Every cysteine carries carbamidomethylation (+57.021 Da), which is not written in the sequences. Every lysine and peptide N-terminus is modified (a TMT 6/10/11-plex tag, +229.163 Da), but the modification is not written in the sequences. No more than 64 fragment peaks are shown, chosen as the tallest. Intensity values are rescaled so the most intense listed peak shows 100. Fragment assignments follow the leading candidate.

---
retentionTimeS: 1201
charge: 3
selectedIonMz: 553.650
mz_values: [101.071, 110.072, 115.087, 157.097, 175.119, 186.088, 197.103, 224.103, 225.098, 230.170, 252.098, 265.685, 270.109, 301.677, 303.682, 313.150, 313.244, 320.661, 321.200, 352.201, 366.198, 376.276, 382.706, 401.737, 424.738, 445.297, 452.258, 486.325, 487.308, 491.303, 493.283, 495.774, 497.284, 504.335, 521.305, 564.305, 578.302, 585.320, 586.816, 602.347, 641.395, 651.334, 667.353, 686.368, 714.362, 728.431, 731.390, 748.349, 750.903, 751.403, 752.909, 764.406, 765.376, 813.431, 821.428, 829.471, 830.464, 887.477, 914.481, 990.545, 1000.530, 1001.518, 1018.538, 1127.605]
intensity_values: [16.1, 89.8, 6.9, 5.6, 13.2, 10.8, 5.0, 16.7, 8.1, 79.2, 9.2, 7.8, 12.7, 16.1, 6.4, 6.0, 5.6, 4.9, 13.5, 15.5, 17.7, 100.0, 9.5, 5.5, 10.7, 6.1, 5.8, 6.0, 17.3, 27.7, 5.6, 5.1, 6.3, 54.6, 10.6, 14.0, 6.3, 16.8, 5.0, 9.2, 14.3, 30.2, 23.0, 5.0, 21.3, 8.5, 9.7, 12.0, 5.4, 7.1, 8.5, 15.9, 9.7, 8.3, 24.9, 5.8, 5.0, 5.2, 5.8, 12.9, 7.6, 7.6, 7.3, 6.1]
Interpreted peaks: y1+ at 376.28, y2+ at 504.34, y3+ at 641.40, y3++ at 321.20, y4+ at 728.43, y5+ at 829.47, y8++ at 586.82, b3+ at 602.35, b3++ at 301.68, b4+ at 731.39, b4++ at 366.20, b5+ at 830.46, b7+ at 1018.54, b8++ at 578.30, y2-H2O+ at 486.33, y2-NH3+ at 487.31, b3-NH3+ at 585.32, b4-NH3+ at 714.36, b5-NH3+ at 813.43, b6-NH3+ at 914.48, b7-H2O+ at 1000.53, b7-NH3+ at 1001.52, a7+ at 990.55, SH-CO internal at 197.10, SH internal at 225.10, immonium Q at 101.07, immonium H at 110.07, tag ion at 230.17
Candidates, best first: {"TRDEVTSHQK": "high"}
Chemical formula: C64[13C]8H121N19[15N]2O23
Source protein: CAP-Gly domain-containing linker protein 1 (Clip1, Q922J3)
Residues: 1142-1151
Organism: Mus musculus

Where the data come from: The sample derives from Mus musculus. Experimental condition: material: skeletal muscle. Cleaved with trypsin. MS instrument: Q Exactive HF.